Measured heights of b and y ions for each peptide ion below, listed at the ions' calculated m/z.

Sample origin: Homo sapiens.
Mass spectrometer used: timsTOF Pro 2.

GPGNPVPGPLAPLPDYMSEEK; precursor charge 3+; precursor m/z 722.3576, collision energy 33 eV
499.710:631 <y8(2+)>
604.779:553 <y10(2+)>
623.271:285 <y5>
676.341:407 <b8>
745.366:714 <y13(2+)>
786.334:50 <y6>
822.403:999 <y15(2+)>
886.478:385 <b10>
901.361:469 <y7>
957.515:374 <b11>
998.414:307 <y8>
1167.652:340 <b13>
1208.550:290 <y10>

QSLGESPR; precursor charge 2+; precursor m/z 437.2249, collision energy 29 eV
359.204:902 <y3>
488.246:400 <y4>
545.268:999 <y5>
602.278:152 <b6>
658.352:434 <y6>
745.384:331 <y7>

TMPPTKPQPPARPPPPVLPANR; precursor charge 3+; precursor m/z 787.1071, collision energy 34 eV
427.201:932 <b4>
651.853:924 <b12(2+)>
803.962:999 <y15(2+)>
852.489:820 <y16(2+)>
863.510:440 <y8>
916.536:425 <y17(2+)>
1015.587:626 <y19(2+)>
1064.113:611 <y20(2+)>

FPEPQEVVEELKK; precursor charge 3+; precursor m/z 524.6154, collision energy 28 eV
374.171:493 <b3>
517.334:920 <y4>
551.311:999 <y9(2+)>
599.282:427 <b5>
599.838:808 <y10(2+)>
646.377:592 <y5>
664.359:677 <y11(2+)>
712.885:808 <y12(2+)>
728.325:644 <b6>
745.445:572 <y6>
827.393:697 <b7>
973.556:283 <y8>
1101.615:72 <y9>

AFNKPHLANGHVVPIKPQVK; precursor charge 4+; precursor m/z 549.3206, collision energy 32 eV
405.266:321 <y7(2+)>
471.293:999 <y4>
525.778:314 <b10(2+)>
594.307:472 <b11(2+)>
599.388:422 <y5>
601.374:259 <y11(2+)>
695.362:308 <b6>
712.472:151 <y6>
750.456:350 <y14(2+)>
808.446:282 <b7>
809.524:993 <y7>
867.512:279 <y16(2+)>
908.593:298 <y8>
1007.661:328 <y9>
1050.548:197 <b10>
1187.607:197 <b11>

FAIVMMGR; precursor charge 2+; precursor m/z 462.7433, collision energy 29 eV
332.197:333 <b3>
363.181:455 <y3>
494.221:374 <y4>
593.290:666 <y5>
706.374:625 <y6>
777.411:999 <y7>

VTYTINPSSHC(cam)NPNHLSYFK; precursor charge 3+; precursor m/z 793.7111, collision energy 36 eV
294.181:331 <y2>
465.234:651 <b4>
503.261:864 <y8(2+)>
544.277:786 <y4>
657.361:539 <y5>
708.828:640 <y11(2+)>
794.420:578 <y6>
844.386:466 <y14(2+)>
901.407:876 <y15(2+)>
957.949:123 <y16(2+)>
1005.515:556 <y8>
1008.473:999 <y17(2+)>
1090.005:348 <y18(2+)>
1140.529:365 <y19(2+)>
1279.589:769 <y10>

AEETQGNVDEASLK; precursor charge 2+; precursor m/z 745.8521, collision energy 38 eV
418.266:560 <y4>
547.309:784 <y5>
616.257:861 <b6>
761.404:319 <y7>
875.447:620 <y8>
932.468:999 <y9>
1060.527:301 <y10>
1144.475:560 <b11>
1161.575:568 <y11>
1290.617:439 <y12>

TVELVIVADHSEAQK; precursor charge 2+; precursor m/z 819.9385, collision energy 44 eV
275.171:481 <y2>
330.166:690 <b3>
346.208:204 <y3>
443.250:356 <b4>
542.318:999 <b5>
562.283:580 <y5>
655.403:324 <b6>
699.342:565 <y6>
754.471:356 <b7>
814.369:570 <y7>
885.406:434 <y8>
984.474:382 <y9>
1097.559:392 <y10>
1196.627:382 <y11>
1438.754:497 <y13>

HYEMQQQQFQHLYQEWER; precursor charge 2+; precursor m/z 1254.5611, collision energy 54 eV
301.130:999 <b2>
430.172:599 <b3>
490.241:562 <y3>
561.213:570 <b4>
689.271:525 <b5>
747.342:770 <y5>
1023.489:821 <y7>

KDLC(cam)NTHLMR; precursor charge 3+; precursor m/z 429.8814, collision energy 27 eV
278.655:999 <y4(2+)>
419.243:348 <y3>
522.758:596 <y8(2+)>
556.302:484 <y4>
631.287:323 <b5>
657.350:559 <y5>
732.334:571 <b6>
771.393:980 <y6>
931.424:639 <y7>